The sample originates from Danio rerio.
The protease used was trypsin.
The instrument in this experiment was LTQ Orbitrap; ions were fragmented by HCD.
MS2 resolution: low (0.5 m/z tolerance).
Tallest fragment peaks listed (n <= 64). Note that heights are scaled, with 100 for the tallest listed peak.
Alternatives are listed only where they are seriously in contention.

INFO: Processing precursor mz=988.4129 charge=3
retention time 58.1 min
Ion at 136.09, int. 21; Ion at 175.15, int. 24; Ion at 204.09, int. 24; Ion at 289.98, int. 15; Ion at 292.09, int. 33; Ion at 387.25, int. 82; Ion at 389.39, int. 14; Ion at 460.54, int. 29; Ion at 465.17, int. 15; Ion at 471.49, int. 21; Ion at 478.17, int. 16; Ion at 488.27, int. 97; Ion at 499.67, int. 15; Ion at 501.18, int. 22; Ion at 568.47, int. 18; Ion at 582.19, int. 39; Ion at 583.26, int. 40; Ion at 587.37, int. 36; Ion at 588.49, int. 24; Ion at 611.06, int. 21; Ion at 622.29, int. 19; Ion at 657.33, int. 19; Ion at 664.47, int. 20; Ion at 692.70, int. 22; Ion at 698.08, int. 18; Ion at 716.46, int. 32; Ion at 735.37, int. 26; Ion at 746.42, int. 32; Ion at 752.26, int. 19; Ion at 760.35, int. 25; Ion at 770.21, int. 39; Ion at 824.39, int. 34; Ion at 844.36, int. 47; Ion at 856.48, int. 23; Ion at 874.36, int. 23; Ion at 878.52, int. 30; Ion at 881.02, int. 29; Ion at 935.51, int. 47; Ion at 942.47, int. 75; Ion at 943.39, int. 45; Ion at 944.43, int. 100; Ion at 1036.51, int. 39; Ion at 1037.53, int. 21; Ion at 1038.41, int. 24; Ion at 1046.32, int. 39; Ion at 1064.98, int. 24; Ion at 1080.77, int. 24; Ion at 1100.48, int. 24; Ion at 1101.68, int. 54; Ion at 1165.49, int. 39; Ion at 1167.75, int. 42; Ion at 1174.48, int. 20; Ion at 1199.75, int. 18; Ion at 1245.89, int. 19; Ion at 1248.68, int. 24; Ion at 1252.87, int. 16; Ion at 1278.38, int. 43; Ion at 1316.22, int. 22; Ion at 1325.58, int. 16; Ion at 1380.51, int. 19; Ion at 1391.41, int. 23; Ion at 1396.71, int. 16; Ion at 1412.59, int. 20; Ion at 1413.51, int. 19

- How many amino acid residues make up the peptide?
  Peptide length = 25 residues.

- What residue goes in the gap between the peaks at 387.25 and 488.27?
  Between the peaks lies a gap of 101.02, matching threonine (T), for which the residue mass is 101.05.

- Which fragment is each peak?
  136.09  immonium Y
175.15  y1
292.09  b5^2
387.25  y3
465.17  b4-18
488.27  y4
582.19  b5
583.26  y10^2
587.37  y5
698.08  y12-18^2
878.52  y7
935.51  y8
942.47  b8
943.39  b8 isotope
1036.51  y9
1037.53  y9 isotope
1100.48  b10
1165.49  y10
1325.58  y11
1412.59  y12
1413.51  y12 isotope

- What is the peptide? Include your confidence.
  #1 HGQC[+57.0215]VNM[+15.9949]VGTYQC[+57.0215]SC[+57.0215]ETGYQVTPDR | 99%

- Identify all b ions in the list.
  b5, b8 and b10.

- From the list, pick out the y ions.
  y1, y3, y4, y5, y7, y8, y9, y10, y11 and y12.

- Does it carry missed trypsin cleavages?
  No.